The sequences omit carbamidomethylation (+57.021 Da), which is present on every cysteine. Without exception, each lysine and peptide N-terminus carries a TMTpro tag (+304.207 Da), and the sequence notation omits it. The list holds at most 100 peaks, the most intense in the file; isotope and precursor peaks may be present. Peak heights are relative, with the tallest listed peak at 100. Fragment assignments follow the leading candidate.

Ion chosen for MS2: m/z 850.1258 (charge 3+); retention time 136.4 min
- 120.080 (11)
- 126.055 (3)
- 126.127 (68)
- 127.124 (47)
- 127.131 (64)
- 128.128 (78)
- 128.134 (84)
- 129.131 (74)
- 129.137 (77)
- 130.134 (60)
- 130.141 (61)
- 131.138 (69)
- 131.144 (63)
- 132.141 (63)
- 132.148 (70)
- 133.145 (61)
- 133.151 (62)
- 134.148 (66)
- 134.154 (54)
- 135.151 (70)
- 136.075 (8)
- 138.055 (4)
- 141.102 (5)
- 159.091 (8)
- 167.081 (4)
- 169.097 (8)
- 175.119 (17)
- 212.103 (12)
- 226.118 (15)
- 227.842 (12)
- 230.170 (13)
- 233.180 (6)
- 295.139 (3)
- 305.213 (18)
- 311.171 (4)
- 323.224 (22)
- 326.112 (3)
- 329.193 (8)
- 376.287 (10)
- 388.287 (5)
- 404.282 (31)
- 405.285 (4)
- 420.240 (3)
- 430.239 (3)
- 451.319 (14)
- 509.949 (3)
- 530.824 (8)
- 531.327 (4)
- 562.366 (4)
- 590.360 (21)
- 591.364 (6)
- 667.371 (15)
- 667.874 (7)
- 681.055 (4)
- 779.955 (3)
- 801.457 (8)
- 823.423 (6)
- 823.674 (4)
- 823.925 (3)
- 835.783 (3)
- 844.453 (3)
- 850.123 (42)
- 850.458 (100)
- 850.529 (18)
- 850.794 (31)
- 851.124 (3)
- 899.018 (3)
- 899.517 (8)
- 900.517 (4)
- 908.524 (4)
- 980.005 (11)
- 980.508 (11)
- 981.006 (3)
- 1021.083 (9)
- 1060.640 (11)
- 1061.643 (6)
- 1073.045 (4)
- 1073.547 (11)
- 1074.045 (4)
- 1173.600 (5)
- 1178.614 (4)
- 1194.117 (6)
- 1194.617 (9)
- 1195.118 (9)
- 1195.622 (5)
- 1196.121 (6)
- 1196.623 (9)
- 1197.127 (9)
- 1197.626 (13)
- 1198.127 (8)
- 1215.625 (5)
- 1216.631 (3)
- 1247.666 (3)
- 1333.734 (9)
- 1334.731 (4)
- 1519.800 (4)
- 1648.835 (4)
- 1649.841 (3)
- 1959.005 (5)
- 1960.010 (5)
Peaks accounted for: y1+ +R at 175.119, y3+ +PG at 329.193, y4+ +T at 430.239, y7+ +PTK at 1060.640, y7++ at 530.824, y10+ +GSE at 1333.734, y10++ at 667.371, y12+ +AD at 1519.800, y13+ +E at 1648.835, y16+ +PNV at 1959.005, y16++ at 980.005, y17++ +W at 1073.045, b1+ +V at 404.282, b2+ +W at 590.360, b4+ +PN at 801.457, b8+ at 1215.625, b17-H2O++ at 1178.614, a1+ at 376.287, a2+ at 562.366, precursor-NH3+++ at 844.453, precursor+++ at 850.123, internal-PNV at 311.171, immonium W at 159.091, whole tag at 305.213, reporter at 126.127, reporter at 127.124, reporter at 127.131, reporter at 128.128, reporter at 128.134, reporter at 129.131, reporter at 129.137, reporter at 130.134, reporter at 130.141, reporter at 131.138, reporter at 131.144, reporter at 132.141, reporter at 132.148, reporter at 133.145, reporter at 133.151, reporter at 134.148, reporter at 134.154, reporter at 135.151, b1+ isotope at 405.285, y7++ isotope at 531.327, b2+ isotope at 591.364, y10++ isotope at 667.874, precursor+++ isotope at 850.458, precursor+++ 2nd isotope at 850.794, precursor+++ 3rd isotope at 851.124, y16++ isotope at 980.508, y16++ 2nd isotope at 981.006, y7+ isotope at 1061.643, b8+ isotope at 1216.631, y10+ isotope at 1334.731, y13+ isotope at 1649.841, y16+ isotope at 1960.010
Assignment: VWPNVEADGSEPTKTPGR (almost certain, 99%)
Formula: C100[13C]14H180N26[15N]4O35
Precursor error: -0.9 ppm
Explained intensity: 84%
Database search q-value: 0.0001
Protein's organism: Homo sapiens
Observed mass: 2547.356 Da
Order not shown by the fragments: P3-N4, A7-D8, G9-E11, P12-K14, P16-G17

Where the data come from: The sample was sourced from Homo sapiens. Experimental condition: method: TMTpro 18-plex, Orbitrap HCD MS2. The proteins had been digested by trypsin. Note that fragmentation was by HCD.